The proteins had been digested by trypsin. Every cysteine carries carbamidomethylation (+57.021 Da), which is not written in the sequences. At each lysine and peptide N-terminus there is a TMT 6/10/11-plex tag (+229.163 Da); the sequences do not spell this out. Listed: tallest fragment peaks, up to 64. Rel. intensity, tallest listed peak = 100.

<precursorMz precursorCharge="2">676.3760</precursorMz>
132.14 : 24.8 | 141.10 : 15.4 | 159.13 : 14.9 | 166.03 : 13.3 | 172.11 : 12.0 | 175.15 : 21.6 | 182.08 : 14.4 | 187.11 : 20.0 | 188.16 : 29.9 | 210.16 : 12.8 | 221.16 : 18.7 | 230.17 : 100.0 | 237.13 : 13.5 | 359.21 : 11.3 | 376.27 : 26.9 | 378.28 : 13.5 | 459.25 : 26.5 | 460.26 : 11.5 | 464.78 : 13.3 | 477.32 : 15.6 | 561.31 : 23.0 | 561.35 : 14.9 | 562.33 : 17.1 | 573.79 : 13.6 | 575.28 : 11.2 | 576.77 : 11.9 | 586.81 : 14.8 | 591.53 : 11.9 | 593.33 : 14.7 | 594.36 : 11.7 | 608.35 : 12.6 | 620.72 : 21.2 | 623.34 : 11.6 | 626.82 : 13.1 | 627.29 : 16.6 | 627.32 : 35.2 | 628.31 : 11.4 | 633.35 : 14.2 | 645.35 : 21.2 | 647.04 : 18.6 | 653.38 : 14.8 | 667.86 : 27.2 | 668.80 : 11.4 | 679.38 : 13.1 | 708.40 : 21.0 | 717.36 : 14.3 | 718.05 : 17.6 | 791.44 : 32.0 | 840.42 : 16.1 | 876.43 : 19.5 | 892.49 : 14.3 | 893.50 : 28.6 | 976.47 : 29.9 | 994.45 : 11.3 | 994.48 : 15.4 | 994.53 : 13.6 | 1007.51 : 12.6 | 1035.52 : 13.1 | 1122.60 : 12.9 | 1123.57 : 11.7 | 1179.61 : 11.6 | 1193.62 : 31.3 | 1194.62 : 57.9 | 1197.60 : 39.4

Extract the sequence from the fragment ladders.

The precursor is at m/z 676.3760, its charge is 2+, and its neutral mass is 1350.737 Da.

y series | from C-terminus | start H2O + H+ (19.018):
y1 376.27: +357.25 = K(+229.16)
y2 477.32: +101.05 = T
y(n) 791.44: +314.12 = tentatively Q + W, order unknown
y(n) 892.49: +101.05 = T
The last y ion falls 459.25 short of MH+, which corresponds to tentatively E + T, or M + V, after taking off the terminal +229.16, order unknown

b ladder from the N-terminus, baseline proton = 1.007:
b1 359.21: +358.20 = E with the terminal +229.16
b2 460.26: +101.05 = T
b3 561.31: +101.05 = T
b(n) 976.47: +415.16 = unidentified residues
Spacing between the final b ion and MH+ minus water: 357.26 = K(+229.16)

Sequence with mass gaps: ETT[gap 314.12]TK.

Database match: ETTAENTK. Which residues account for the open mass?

AEN weighs 314.123, for the gap of 314.12.
The whole peptide comes to 1350.740 Da, against 1350.737 measured.

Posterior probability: 0.90
Annotated peaks: 230.17 -> whole tag, 791.44 -> y5, 976.47 -> b7, 667.86 -> parent-NH3++, 376.27 -> y1, 561.31 -> b3, 477.32 -> y2, 892.49 -> y6, 460.26 -> b2, 359.21 -> b1